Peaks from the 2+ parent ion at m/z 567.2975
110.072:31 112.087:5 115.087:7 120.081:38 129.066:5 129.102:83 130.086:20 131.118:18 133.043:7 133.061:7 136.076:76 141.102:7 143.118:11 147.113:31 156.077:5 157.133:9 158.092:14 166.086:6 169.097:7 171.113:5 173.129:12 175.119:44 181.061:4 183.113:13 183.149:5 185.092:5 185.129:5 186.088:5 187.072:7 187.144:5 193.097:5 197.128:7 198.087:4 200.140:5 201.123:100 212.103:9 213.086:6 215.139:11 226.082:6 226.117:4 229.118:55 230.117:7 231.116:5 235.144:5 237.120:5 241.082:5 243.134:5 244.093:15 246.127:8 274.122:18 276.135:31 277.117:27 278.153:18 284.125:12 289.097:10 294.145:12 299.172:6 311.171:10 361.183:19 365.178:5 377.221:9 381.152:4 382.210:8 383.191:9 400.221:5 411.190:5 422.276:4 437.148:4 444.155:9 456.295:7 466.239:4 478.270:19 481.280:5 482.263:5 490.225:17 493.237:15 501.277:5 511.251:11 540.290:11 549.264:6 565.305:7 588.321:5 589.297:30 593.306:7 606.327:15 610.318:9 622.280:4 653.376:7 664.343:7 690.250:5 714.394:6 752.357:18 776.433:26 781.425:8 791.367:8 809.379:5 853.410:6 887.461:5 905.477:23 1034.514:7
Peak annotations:
- y1, 147.113
- y2, 278.153
- y3, 377.221
- y4, 478.270
- y5, 606.327
- y7, 776.433
- y8, 905.477
- y9, 1034.514
- b2, 229.118
- y1-H2O, 129.102
- y1-NH3, 130.086
- y5-H2O, 588.321
- y5-NH3, 589.297
- y8-H2O, 887.461
- a2, 201.123
- int GIQ, 299.172
- int GIQT, 400.221
Suggested sequence: VEEGIQTVMK
P(correct): 0.99
Competing matches: none found
Chemical formula: C48H84N12O17S
Calculated monoisotopic mass: 1132.5798 Da
Precursor mass error: +0.6 ppm
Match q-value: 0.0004
Stretches of unproven order: G4-I5

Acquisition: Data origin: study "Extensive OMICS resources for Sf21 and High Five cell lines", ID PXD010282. Organisms in this study: Spodoptera frugiperda and Trichoplusia ni. Experimental condition: strain: Sf21; material: cells; extract: tryptic peptides, high pH reversed-phase prefractionated; method: MaxQuant Andromeda peak list, HCD FTMS. Digestion enzyme: trypsin. Fragment m/z values are singly charged equivalents where a charge could be assigned, and as recorded otherwise.